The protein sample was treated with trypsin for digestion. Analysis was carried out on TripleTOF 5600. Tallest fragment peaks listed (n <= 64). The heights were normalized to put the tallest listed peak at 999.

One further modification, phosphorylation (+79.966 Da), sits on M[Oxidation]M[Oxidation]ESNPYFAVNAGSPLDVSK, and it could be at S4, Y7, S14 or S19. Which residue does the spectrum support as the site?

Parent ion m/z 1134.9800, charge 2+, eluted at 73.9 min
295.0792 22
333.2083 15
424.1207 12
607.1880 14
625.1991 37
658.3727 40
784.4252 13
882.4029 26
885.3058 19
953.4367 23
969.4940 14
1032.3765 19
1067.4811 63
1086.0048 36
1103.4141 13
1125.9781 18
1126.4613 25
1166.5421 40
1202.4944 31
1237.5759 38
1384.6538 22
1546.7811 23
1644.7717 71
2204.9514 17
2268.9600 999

y3 at 333.2083 and y6 at 658.3727 can be matched with the modification on S14, but not with it on S19. ion(s): y10 at 1067.4811, y11 at 1166.5421 and y12 at 1237.5759 | fits: S14 | does not fit: Y7. What is seen for y10 at 1067.4811, y11 at 1166.5421 and y15 at 1644.7717 fits S14 and does not fit S4. site: S14 | peptide: M[Oxidation]M[Oxidation]ESNPYFAVNAGS[Phospho]PLDVSK.

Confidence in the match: 99%
Peak labels: 295.08 -> b2, 333.21 -> y3, 424.12 -> b3, 607.19 -> b5-H2O, 625.20 -> b5, 658.37 -> y6, 784.43 -> y8-H3PO4, 882.40 -> y8, 885.31 -> b7, 953.44 -> y9, 969.49 -> y10-H3PO4, 1032.38 -> b8, 1067.48 -> y10, 1086.00 -> parent-H3PO4++, 1103.41 -> b9, 1125.98 -> parent-H2O++, 1126.46 -> parent-NH3++, 1166.54 -> y11, 1202.49 -> b10, 1237.58 -> y12, 1384.65 -> y13, 1546.78 -> y15-H3PO4, 1644.77 -> y15, 2268.96 -> parent